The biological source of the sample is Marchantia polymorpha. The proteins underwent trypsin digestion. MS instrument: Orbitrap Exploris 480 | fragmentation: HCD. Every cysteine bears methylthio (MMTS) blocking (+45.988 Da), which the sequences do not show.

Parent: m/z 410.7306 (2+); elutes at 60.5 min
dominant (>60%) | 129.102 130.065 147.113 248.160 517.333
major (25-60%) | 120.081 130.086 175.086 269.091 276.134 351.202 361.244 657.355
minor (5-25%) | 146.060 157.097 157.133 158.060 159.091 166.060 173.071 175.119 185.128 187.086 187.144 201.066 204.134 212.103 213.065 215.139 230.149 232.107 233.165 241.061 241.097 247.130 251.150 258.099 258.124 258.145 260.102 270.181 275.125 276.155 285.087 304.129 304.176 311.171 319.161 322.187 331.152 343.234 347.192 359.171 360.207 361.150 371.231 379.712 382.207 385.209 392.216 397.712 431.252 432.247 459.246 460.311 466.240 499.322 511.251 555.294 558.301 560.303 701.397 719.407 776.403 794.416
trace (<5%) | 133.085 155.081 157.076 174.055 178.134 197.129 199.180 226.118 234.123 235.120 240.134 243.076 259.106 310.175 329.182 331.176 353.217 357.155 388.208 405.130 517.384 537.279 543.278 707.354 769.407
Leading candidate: TW[Oxidation]GVLTK [90%]
Modifications: oxidation on W2
Chemical formula: C38H61N9O11
Theoretical neutral mass: 819.4491 Da
Mass error: -2.9 ppm
Matched intensity: 45%
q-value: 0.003
Stretches of unproven order: none
Assigned peaks:
| m/z | ion |
|---|---|
| 147.113 | y1 |
| 248.160 | y2 |
| 361.244 | y3 |
| 460.311 | y4 |
| 517.333 | y5 |
| 719.407 | y6 |
| 360.207 | y6 2+ |
| 304.129 | b2 |
| 361.150 | b3 |
| 129.102 | y1-H2O |
| 130.086 | y1-NH3 |
| 230.149 | y2-H2O |
| 343.234 | y3-H2O |
| 499.322 | y5-H2O |
| 701.397 | y6-H2O |
| 351.202 | y6-H2O 2+ |
| 555.294 | b5-H2O |
| 276.134 | a2 |
| 270.181 | int(GVL) |
| 359.171 | int(W[Oxidation]GV) |
| 371.231 | int(GVLT) |
| 159.091 | W immonium |